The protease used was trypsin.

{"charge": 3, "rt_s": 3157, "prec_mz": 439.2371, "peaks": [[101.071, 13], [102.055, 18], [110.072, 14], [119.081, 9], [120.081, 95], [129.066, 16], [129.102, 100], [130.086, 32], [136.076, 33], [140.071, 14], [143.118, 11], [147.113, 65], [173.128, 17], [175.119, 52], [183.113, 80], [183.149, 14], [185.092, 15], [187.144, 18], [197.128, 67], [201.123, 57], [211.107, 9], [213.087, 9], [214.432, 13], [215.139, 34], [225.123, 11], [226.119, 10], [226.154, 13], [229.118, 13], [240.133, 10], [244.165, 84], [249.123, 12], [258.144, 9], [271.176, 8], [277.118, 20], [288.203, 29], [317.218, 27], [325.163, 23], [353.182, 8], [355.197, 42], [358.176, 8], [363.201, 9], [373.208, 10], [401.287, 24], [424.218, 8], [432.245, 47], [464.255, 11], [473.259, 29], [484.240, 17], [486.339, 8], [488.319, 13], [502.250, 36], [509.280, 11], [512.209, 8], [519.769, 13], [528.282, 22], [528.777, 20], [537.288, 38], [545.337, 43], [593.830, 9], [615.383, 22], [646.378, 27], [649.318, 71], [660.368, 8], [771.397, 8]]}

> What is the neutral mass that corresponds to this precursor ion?
A neutral mass of 1314.689 Da follows from (m/z − 1.00728) × 3.

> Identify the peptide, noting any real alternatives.
EIQREN(+0.98)GSLIR
Chance of being right: 99%

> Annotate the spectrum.
175.119  y1
288.203  y2
401.287  y3
488.319  y4
545.337  y5
660.368  y6
473.259  y8++
537.288  y9++
593.830  y10++
271.176  y2-NH3
771.397  y7-H2O
464.255  y8-H2O++
528.282  y9-H2O++
528.777  y9-NH3++
225.123  b2-H2O
353.182  b3-H2O
509.280  b4-H2O
102.055  a1
215.139  a2
240.133  int. GSL-H2O
258.144  int. GSL
101.071  imm(Q)

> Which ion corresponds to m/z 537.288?
At m/z 537.288: y9++, corresponding to the last 9 residues (QRENGSLIR), charge 2+.

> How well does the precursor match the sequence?
The deviation from the calculated m/z of 439.2370 is +0.2 ppm.

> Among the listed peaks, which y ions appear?
y1, y2, y3, y4, y5, y6, y8, y9 and y10.

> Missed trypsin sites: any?
1 left uncut: after R4.